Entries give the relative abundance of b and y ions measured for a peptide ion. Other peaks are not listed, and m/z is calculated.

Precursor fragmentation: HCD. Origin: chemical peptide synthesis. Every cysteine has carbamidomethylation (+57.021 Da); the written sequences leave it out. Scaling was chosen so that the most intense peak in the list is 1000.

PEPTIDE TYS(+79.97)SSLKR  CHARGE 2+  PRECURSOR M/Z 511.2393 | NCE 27
m/z=757.360, ab=1000, annotation=y6 | m/z=590.362, ab=710, annotation=y5 |
m/z=265.118, ab=630, annotation=b2 | m/z=379.184, ab=530, annotation=y6(2+) |
m/z=175.119, ab=360, annotation=y1 | m/z=503.330, ab=260, annotation=y4 |
m/z=460.716, ab=180, annotation=y7(2+) | m/z=303.214, ab=130, annotation=y2 |
m/z=432.117, ab=120, annotation=b3 | m/z=416.298, ab=90, annotation=y3 |
m/z=295.685, ab=20, annotation=y5(2+) | m/z=847.360, ab=20, annotation=b7 |
m/z=920.424, ab=20, annotation=y7

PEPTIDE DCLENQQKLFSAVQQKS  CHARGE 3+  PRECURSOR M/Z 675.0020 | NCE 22
m/z=874.471, ab=1000, annotation=y15(2+) | m/z=817.928, ab=750, annotation=y14(2+) |
m/z=747.400, ab=688, annotation=y7 | m/z=276.065, ab=625, annotation=b2 |
m/z=565.269, ab=375, annotation=b9(2+) | m/z=894.468, ab=375, annotation=y8 |
m/z=508.727, ab=312, annotation=b8(2+) | m/z=753.407, ab=312, annotation=y13(2+) |
m/z=589.330, ab=250, annotation=y5 | m/z=638.803, ab=250, annotation=b10(2+) |
m/z=660.367, ab=250, annotation=y6 | m/z=389.149, ab=188, annotation=b3 |
m/z=106.050, ab=125, annotation=y1 | m/z=234.145, ab=125, annotation=y2 |
m/z=490.262, ab=125, annotation=y4 | m/z=518.192, ab=125, annotation=b4 |
m/z=568.327, ab=125, annotation=y10(2+) | m/z=682.319, ab=125, annotation=b11(2+) |
m/z=767.372, ab=125, annotation=b13(2+) | m/z=1129.531, ab=125, annotation=b9 |
m/z=447.738, ab=62, annotation=y8(2+) | m/z=632.356, ab=62, annotation=y11(2+) |
m/z=717.838, ab=62, annotation=b12(2+) | m/z=959.478, ab=62, annotation=b16(2+)

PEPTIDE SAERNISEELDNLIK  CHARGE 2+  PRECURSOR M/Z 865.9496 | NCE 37
m/z=1244.575, ab=1000, annotation=b11 | m/z=1016.464, ab=900, annotation=b9 |
m/z=1358.618, ab=730, annotation=b12 | m/z=147.113, ab=530, annotation=y1 |
m/z=887.422, ab=500, annotation=b8 | m/z=260.197, ab=440, annotation=y2 |
m/z=671.347, ab=390, annotation=b6 | m/z=508.736, ab=290, annotation=b9(2+) |
m/z=1129.548, ab=230, annotation=b10 | m/z=758.379, ab=220, annotation=b7 |
m/z=736.355, ab=210, annotation=b13(2+) | m/z=1471.702, ab=200, annotation=b13 |
m/z=444.220, ab=190, annotation=b4 | m/z=487.324, ab=170, annotation=y4 |
m/z=622.791, ab=160, annotation=b11(2+) | m/z=558.263, ab=130, annotation=b5 |
m/z=373.281, ab=110, annotation=y3 | m/z=159.076, ab=80, annotation=b2 |
m/z=565.278, ab=50, annotation=b10(2+) | m/z=602.351, ab=50, annotation=y5 |
m/z=679.813, ab=50, annotation=b12(2+) | m/z=1060.552, ab=50, annotation=y9 |
m/z=715.435, ab=40, annotation=y6 | m/z=1584.786, ab=40, annotation=b14 |
m/z=288.119, ab=30, annotation=b3 | m/z=644.343, ab=30, annotation=y11(2+) |
m/z=722.394, ab=30, annotation=y12(2+) | m/z=844.477, ab=30, annotation=y7 |
m/z=1173.636, ab=30, annotation=y10 | m/z=379.693, ab=10, annotation=b7(2+) |
m/z=973.520, ab=10, annotation=y8 | m/z=1287.679, ab=10, annotation=y11

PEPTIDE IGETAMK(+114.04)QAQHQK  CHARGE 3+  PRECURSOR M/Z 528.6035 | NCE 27
m/z=735.860, ab=1000, annotation=y12(2+) | m/z=707.349, ab=210, annotation=y11(2+) |
m/z=642.828, ab=200, annotation=y10(2+) | m/z=592.304, ab=80, annotation=y9(2+) |
m/z=171.113, ab=70, annotation=b2 | m/z=556.785, ab=50, annotation=y8(2+) |
m/z=611.326, ab=40, annotation=y5 | m/z=739.385, ab=40, annotation=y6 |
m/z=412.230, ab=30, annotation=y3 | m/z=981.522, ab=30, annotation=y7 |
m/z=275.171, ab=20, annotation=y2 | m/z=300.155, ab=20, annotation=b3 |
m/z=491.265, ab=20, annotation=y7(2+) | m/z=540.289, ab=20, annotation=y4 |
m/z=1112.563, ab=10, annotation=y8

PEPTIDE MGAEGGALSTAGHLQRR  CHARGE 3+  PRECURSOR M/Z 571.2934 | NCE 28
m/z=790.916, ab=1000, annotation=y16(2+) | m/z=662.366, ab=960, annotation=y13(2+) |
m/z=726.887, ab=510, annotation=y14(2+) | m/z=762.406, ab=340, annotation=y15(2+) |
m/z=189.069, ab=200, annotation=b2 | m/z=633.855, ab=190, annotation=y12(2+) |
m/z=260.106, ab=160, annotation=b3 | m/z=569.826, ab=90, annotation=y10(2+) |
m/z=513.284, ab=70, annotation=y9(2+) | m/z=605.344, ab=60, annotation=y11(2+) |
m/z=389.149, ab=50, annotation=b4 | m/z=175.119, ab=20, annotation=y1 |
m/z=469.768, ab=10, annotation=y8(2+)

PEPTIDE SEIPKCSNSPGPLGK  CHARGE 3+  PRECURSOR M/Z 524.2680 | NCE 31
m/z=621.319, ab=1000, annotation=y12(2+) | m/z=217.082, ab=710, annotation=b2 |
m/z=568.345, ab=410, annotation=y6 | m/z=677.861, ab=270, annotation=y13(2+) |
m/z=1016.483, ab=180, annotation=y10 | m/z=284.676, ab=140, annotation=y6(2+) |
m/z=572.793, ab=130, annotation=y11(2+) | m/z=204.134, ab=100, annotation=y2 |
m/z=655.377, ab=100, annotation=y7 | m/z=330.166, ab=90, annotation=b3 |
m/z=471.293, ab=90, annotation=y5 | m/z=414.271, ab=70, annotation=y4 |
m/z=856.452, ab=60, annotation=y9 | m/z=147.113, ab=30, annotation=y1 |
m/z=502.229, ab=30, annotation=b9(2+) | m/z=916.419, ab=30, annotation=b8 |
m/z=328.192, ab=20, annotation=y7(2+) | m/z=769.420, ab=20, annotation=y8 |
m/z=1144.578, ab=20, annotation=y11 | m/z=317.218, ab=10, annotation=y3 |
m/z=742.382, ab=10, annotation=y14(2+) | m/z=802.376, ab=10, annotation=b7 |
m/z=1003.451, ab=10, annotation=b9

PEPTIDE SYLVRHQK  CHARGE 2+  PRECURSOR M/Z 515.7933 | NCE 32
m/z=780.484, ab=1000, annotation=y6 | m/z=251.103, ab=710, annotation=b2 |
m/z=667.400, ab=700, annotation=y5 | m/z=756.415, ab=460, annotation=b6 |
m/z=390.746, ab=440, annotation=y6(2+) | m/z=568.331, ab=310, annotation=y4 |
m/z=619.356, ab=290, annotation=b5 | m/z=364.187, ab=240, annotation=b3 |
m/z=472.277, ab=230, annotation=y7(2+) | m/z=442.741, ab=220, annotation=b7(2+) |
m/z=147.113, ab=190, annotation=y1 | m/z=884.474, ab=180, annotation=b7 |
m/z=412.230, ab=140, annotation=y3 | m/z=275.171, ab=130, annotation=y2 |
m/z=334.204, ab=70, annotation=y5(2+) | m/z=378.711, ab=50, annotation=b6(2+) |
m/z=943.547, ab=20, annotation=y7

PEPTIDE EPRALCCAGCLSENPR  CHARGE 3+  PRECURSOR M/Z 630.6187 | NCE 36
m/z=602.289, ab=1000, annotation=y5 | m/z=932.425, ab=650, annotation=y8 |
m/z=715.373, ab=560, annotation=y6 | m/z=272.172, ab=240, annotation=y2 |
m/z=875.404, ab=230, annotation=y7 | m/z=386.215, ab=220, annotation=y3 |
m/z=515.257, ab=180, annotation=y4 | m/z=1015.445, ab=160, annotation=b9 |
m/z=1003.463, ab=140, annotation=y9 | m/z=175.119, ab=110, annotation=y1 |
m/z=727.356, ab=110, annotation=b6 | m/z=887.386, ab=100, annotation=b7 |
m/z=567.325, ab=90, annotation=b5 | m/z=958.423, ab=60, annotation=b8 |
m/z=1163.493, ab=40, annotation=y10 | m/z=227.103, ab=20, annotation=b2 |
m/z=364.181, ab=20, annotation=b6(2+) | m/z=1175.475, ab=20, annotation=b10

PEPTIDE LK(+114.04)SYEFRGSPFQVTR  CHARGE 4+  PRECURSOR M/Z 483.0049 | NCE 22
m/z=591.799, ab=1000, annotation=b9(2+) | m/z=375.235, ab=540, annotation=y3 |
m/z=713.859, ab=460, annotation=b11(2+) | m/z=503.294, ab=450, annotation=y4 |
m/z=640.325, ab=220, annotation=b10(2+) | m/z=276.167, ab=150, annotation=y2 |
m/z=777.889, ab=110, annotation=b12(2+) | m/z=394.868, ab=80, annotation=b9(3+) |
m/z=175.119, ab=30, annotation=y1 | m/z=252.150, ab=30, annotation=y4(2+) |
m/z=427.219, ab=30, annotation=b10(3+) | m/z=188.121, ab=20, annotation=y3(2+) |
m/z=356.229, ab=20, annotation=b2 | m/z=368.187, ab=20, annotation=b5(2+) |
m/z=650.362, ab=20, annotation=y5 | m/z=476.242, ab=10, annotation=b11(3+) |
m/z=518.928, ab=10, annotation=b12(3+) | m/z=548.283, ab=10, annotation=b8(2+) |
m/z=735.367, ab=10, annotation=b5